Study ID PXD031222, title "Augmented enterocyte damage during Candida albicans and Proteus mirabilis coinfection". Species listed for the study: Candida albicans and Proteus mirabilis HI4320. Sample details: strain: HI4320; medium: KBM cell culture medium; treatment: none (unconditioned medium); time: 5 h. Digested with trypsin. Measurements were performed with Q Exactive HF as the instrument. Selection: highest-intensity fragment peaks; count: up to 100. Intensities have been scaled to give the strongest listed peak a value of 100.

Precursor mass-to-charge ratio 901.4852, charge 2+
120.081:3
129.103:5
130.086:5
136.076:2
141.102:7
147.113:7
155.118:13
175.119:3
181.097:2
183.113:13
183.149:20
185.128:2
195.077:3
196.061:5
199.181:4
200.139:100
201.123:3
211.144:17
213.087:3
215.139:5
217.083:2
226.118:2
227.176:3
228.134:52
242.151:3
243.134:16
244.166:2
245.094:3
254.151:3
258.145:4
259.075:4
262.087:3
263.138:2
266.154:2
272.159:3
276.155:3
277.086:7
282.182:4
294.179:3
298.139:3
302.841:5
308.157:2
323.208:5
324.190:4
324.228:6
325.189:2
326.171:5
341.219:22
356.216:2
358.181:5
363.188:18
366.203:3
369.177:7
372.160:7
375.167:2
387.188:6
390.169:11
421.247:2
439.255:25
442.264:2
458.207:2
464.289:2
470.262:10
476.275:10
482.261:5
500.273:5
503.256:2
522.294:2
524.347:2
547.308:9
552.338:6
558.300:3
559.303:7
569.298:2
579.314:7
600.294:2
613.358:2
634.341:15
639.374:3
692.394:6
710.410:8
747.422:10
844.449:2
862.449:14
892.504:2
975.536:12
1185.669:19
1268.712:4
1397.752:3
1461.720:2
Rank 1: NILEM[+15.9949]PIIDLSAISEK, probability 0.99
Molecular formula: C79H136N18O27S | Precursor mass error: +0.9 ppm | Matched intensity: 77% | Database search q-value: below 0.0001 | Precursor neutral mass: 1800.956 Da
Peaks accounted for: 200.139 a2, 228.134 b2, 439.255 PIID internal, 341.219 b3, 183.149 PI-CO internal, 1185.669 y11, 363.188 y3, 211.144 PI internal, 243.134 LE internal, 634.341 y6, 862.449 y8, 183.113 LS-H2O internal, 975.536 y9, 390.169 LEM[+15.9949] internal, 470.262 b4, 476.275 y4, 747.422 y7, 547.308 y5, 147.113 y1, 372.160 LEM[+15.9949]-H2O internal, 277.086 EM[+15.9949] internal, 324.228 PII internal, 387.188 DLSA internal, 552.338 PIIDL internal, 130.086 y1-NH3, 129.103 y1-H2O, 358.181 M[+15.9949]PI internal, 215.139 LE-CO internal, 323.208 b3-H2O, 259.075 EM[+15.9949]-H2O internal, 258.145 y2-H2O, 1268.712 y12-CH4SO, 199.181 IL-CO internal, 324.190 b3-NH3, 272.159 LSA internal, 639.374 PIIDLS internal, 201.123 LS internal, 276.155 y2, 227.176 IL internal, 1397.752 y13-CH4SO, 254.151 LSA-H2O internal, 245.094 M[+15.9949]P internal, 442.264 a4, 185.128 AI internal, 356.216 ILE internal, 503.256 ILEM[+15.9949] internal, 217.083 SE internal